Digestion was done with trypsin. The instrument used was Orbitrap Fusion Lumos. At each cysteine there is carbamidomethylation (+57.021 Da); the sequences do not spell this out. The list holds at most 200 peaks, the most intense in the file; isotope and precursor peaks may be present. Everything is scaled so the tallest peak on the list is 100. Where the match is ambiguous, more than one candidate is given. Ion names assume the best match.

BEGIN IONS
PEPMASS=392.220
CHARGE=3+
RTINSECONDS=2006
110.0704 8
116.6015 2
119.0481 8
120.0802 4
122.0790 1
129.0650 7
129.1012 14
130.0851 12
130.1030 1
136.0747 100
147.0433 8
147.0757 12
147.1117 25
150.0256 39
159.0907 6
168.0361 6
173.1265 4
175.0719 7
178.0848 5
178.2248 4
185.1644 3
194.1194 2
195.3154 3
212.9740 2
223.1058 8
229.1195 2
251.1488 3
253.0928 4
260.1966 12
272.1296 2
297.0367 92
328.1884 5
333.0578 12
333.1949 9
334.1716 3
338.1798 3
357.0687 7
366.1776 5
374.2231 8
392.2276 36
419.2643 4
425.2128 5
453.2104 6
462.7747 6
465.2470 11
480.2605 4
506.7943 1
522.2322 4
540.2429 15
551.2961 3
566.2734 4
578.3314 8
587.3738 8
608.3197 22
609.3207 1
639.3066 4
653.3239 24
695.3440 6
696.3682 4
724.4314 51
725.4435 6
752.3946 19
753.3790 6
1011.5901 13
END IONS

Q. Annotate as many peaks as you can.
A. 147.11 -> y1 +K, 260.20 -> y2 +I, 587.37 -> y5 +DIV, 724.43 -> y6 +H, 419.26 -> y7²⁺ +L, 462.77 -> y8²⁺ +S, 1011.59 -> y9 +S, 129.10 -> y1-H2O, 130.09 -> y1-NH3, 223.11 -> a2, 338.18 -> int. SLH, 366.18 -> int. LHD, 425.21 -> int. SSLH, 453.21 -> int. SLHD, 465.25 -> int. HDIV, 110.07 -> H immonium, 136.07 -> Y immonium, 130.10 -> y1-H2O+i

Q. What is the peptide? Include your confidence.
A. YSSLHDIVIK
Assignment confidence: 0.99

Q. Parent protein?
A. LD45860p (REG, Q9V3P3), residues 219 to 228.

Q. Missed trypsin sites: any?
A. No.

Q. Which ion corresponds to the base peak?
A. The peak at m/z 136.0747 belongs to Y immonium, i.e. the immonium ion of tyrosine.